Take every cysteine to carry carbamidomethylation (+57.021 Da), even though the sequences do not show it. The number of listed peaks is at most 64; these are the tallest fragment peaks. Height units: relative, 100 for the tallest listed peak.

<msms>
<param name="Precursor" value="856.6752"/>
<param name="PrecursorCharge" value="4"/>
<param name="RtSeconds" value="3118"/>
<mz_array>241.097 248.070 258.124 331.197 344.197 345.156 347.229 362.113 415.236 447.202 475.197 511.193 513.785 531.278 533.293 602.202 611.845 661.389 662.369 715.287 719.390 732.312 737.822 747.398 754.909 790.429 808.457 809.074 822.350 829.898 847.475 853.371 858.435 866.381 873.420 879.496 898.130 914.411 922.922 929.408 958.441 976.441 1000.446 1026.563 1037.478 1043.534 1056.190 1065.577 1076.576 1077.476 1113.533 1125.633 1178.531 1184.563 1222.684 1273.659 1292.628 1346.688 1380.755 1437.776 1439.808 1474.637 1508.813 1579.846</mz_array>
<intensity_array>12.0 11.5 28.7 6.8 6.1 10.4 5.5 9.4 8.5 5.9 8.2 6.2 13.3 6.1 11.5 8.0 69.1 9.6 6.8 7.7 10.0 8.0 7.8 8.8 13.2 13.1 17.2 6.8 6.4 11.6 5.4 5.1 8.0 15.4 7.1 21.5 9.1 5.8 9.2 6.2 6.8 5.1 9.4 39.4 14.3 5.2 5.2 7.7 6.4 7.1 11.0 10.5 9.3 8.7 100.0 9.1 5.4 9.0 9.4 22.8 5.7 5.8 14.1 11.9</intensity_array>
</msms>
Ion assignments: 1222.684 -> y(11), 611.845 -> y(11)²⁺, 1026.563 -> y(9), 258.124 -> b(2), 1437.776 -> y(14), 879.496 -> y(8), 808.457 -> y(7), 866.381 -> b(16)²⁺, 1508.813 -> y(15), 513.785 -> y(9)²⁺, 754.909 -> y(15)²⁺, 790.429 -> y(16)²⁺, 1579.846 -> y(16), 533.293 -> y(5), 248.070 -> internal SC, 1125.633 -> y(10), 345.156 -> b(3), 719.390 -> y(14)²⁺, 661.389 -> y(6), 1380.755 -> y(13), 362.113 -> internal SCN, 922.922 -> b(17)²⁺, 898.130 -> y(27)³⁺, 1346.688 -> y(27)²⁺, 415.236 -> internal PVFA, 475.197 -> internal SCNI, 602.202 -> b(5)-NH3, 732.312 -> b(6), 715.287 -> b(6)-NH3, 331.197 -> y(6)²⁺, 662.369 -> y(12)²⁺, 958.441 -> b(18)²⁺, 822.350 -> b(15)-NH3²⁺, 344.197 -> internal PVF, 914.411 -> b(17)-NH3²⁺, 347.229 -> y(3), 1056.190 -> y(31)³⁺
Proposed peptides: {"WASCNIFSTQDHAAAAIAAGGTPVFAFKGESLK": "confident"}
Modified residues: only the fixed ones
Formula: C154H231N41O46S
Explained intensity: 74%
Cleavages seen: 17 of 32
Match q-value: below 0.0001
Taxon: Cupriavidus necator
Stretches of unproven order: W1-A2, C4-I6, F7-A16, G29-E30, S31-K33

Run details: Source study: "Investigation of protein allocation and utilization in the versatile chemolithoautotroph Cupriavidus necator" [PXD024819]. Sample: Cupriavidus necator H16. Proteolytic enzyme: trypsin. Tandem mass spectra were obtained on Q Exactive HF by means of HCD fragmentation.